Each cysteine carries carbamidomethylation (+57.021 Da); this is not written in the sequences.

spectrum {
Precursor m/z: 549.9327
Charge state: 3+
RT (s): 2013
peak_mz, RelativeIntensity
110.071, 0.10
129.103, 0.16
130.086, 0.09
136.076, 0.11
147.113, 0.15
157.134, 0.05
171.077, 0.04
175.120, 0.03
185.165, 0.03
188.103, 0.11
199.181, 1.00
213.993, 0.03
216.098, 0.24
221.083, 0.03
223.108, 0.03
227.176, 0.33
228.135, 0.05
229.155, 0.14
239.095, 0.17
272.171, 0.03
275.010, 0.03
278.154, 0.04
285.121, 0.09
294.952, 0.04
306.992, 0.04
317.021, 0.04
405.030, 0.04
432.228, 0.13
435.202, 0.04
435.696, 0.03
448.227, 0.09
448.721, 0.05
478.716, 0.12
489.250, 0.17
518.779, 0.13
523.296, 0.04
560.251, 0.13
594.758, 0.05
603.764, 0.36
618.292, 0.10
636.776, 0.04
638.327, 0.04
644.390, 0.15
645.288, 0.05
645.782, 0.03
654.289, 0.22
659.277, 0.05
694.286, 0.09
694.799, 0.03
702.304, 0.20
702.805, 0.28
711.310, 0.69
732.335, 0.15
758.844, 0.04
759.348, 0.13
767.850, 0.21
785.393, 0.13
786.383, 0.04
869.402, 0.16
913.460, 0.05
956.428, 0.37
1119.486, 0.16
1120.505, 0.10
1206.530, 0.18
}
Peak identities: 110.071 = immonium H, 129.103 = y1-H2O, 130.086 = y1-NH3, 136.076 = immonium Y, 147.113 = y1, 188.103 = internal-NT-CO, 199.181 = a2, 216.098 = internal-NT, 227.176 = b2, 228.135 = internal-LN, 278.154 = y2, 432.228 = y4, 435.202 = y8++, 478.716 = y9++, 489.250 = y5, 560.251 = y10++, 594.758 = y11-H2O++, 603.764 = y11++, 618.292 = y6, 645.288 = y12-H2O++, 654.289 = y12++, 702.304 = y13-H2O++, 702.805 = y13-H2O++ iso1, 711.310 = y13++, 732.335 = y7, 758.844 = y14-H2O++, 767.850 = y14++, 869.402 = y8, 956.428 = y9, 1119.486 = y10, 1206.530 = y11
Likeliest peptide: LLNTSYSHNEGPGMK (prob. 99%)
Error: +2.4 ppm; Intensity explained: 75%

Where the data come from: The sample comes from Homo sapiens. Proteolysis: trypsin. Frag. method: HCD.